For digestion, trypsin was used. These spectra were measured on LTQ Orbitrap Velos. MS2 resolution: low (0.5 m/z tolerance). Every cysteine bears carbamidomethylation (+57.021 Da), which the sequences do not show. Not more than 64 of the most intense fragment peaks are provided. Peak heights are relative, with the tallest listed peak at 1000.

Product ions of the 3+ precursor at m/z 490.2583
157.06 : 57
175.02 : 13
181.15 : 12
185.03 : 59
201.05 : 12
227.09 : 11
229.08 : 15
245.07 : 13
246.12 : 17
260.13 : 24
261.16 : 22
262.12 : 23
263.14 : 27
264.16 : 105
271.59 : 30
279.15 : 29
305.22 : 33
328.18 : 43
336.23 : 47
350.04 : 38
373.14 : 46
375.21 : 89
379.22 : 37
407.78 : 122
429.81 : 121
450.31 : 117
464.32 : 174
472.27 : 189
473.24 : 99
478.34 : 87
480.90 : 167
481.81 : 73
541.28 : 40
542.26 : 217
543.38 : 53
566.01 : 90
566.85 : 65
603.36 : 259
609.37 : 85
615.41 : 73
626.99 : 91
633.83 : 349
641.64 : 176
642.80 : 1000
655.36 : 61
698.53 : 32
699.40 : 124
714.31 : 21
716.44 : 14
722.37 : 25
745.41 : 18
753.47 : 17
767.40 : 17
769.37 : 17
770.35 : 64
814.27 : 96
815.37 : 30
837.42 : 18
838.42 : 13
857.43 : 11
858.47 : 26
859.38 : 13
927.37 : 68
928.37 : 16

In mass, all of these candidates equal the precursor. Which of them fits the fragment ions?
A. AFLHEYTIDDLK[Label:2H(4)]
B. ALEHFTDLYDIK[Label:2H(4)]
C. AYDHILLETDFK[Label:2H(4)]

B; ALEHFTDLYDIK[Label:2H(4)]. The matched b and y ions number 4 for A, 16 for B and 3 for C.

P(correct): 99%
Fragment assignments:
  157.06 a2
  185.03 b2
  264.16 y2
  271.59 y4^2
  328.18 y5^2
  350.04 b6^2
  379.22 y3
  407.78 b7^2
  464.32 b8^2
  542.26 y4
  543.38 y4 M+1
  603.36 b10^2
  633.83 y10-H2O^2
  642.80 y10^2
  655.36 y5
  699.40 y11^2 or b6
  770.35 y6
  814.27 b7
  815.37 b7 M+1
  927.37 b8
  928.37 b8 M+1